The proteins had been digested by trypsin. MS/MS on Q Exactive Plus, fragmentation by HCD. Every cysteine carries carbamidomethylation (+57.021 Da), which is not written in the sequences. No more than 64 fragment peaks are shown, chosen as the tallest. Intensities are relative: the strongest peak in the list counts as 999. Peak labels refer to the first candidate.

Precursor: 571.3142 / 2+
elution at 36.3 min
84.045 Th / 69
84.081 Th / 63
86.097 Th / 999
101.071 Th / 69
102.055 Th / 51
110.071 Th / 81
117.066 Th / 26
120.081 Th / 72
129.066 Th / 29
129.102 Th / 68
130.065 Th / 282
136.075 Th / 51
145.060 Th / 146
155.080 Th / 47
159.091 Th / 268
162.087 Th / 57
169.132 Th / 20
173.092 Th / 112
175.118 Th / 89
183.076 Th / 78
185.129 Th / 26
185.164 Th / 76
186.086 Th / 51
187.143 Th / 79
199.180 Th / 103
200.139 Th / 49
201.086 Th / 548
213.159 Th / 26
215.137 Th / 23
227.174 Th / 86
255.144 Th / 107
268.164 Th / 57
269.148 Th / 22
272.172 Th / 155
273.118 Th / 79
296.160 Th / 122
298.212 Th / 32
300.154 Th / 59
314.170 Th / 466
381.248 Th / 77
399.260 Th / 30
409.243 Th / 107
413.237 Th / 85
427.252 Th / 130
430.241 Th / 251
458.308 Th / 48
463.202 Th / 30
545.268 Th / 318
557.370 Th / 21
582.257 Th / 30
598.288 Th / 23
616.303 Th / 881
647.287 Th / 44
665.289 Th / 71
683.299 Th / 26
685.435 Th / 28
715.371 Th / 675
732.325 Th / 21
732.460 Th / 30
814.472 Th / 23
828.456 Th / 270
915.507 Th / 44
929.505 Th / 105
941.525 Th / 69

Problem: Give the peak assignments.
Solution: {"y1": 175.118, "y2": 272.172, "y4": 430.241, "y5": 545.268, "y6": 616.303, "y7": 715.371, "y8": 828.456, "b2": 201.086, "b3": 314.170, "b4": 427.252, "y2-17": 255.144, "y6-18": 598.288, "b2-18": 183.076, "b3-18": 296.160, "b4-18": 409.243, "a1": 102.055, "a2": 173.092, "a4": 399.260, "int(AL)": 185.129, "int(LV-28)": 185.164, "int(LL-28)": 199.180, "int(LV)": 213.159, "int(LL)": 227.174, "int(ALL)": 298.212, "E-18 immonium": 84.045, "L/I immonium": 86.097}

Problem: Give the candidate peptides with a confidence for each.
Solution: EALLVAN(deam)GTPR (0.99)

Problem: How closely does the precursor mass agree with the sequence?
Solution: The m/z calculates to 571.3142, so the error is 0.0 ppm.

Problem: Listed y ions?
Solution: y1, y2, y4, y5, y6, y7 and y8.

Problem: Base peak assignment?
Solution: At m/z 86.097 the ion is L/I immonium, which denotes the immonium ion of leucine or isoleucine.